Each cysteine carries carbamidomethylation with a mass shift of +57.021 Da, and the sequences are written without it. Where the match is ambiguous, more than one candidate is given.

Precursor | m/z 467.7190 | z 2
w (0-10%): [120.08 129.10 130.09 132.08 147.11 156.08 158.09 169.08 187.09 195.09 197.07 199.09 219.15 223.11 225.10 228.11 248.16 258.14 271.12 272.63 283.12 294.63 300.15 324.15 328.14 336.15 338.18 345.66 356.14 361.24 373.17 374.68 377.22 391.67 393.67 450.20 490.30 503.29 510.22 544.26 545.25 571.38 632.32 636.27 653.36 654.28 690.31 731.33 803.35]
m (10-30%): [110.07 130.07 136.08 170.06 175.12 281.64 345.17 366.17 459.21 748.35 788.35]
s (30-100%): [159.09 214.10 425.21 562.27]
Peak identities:
mz,ion
110.07,imm H
136.08,imm Y
158.09,y1-NH3
159.09,imm W
175.12,y1
225.10,internal HS
272.63,y4-H2O++
281.64,y4++
324.15,internal WH
338.18,y2
345.17,a2
366.17,y5-NH3++
373.17,b2
374.68,y5++
425.21,y3
459.21,p-NH3++
510.22,b3
544.26,y4-H2O
545.25,y4-NH3
562.27,y4
731.33,y5-NH3
748.35,y5
Proposed peptide: WWHSYR
Assignment confidence: 0.99
Elemental formula: C46H55N13O9
Monoisotopic mass: 933.4246 Da
Mass error: -1.2 ppm
Share of listed intensity explained: 61%
Protein match: Mediator of RNA polymerase II transcription subunit 13-like (MED13L, Q71F56)
Location: 632-637
Protein's organism: Homo sapiens
Stretches of unproven order: none

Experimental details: Sample source (organism): Homo sapiens. Digestion was done with trypsin. Precursors were fragmented using HCD.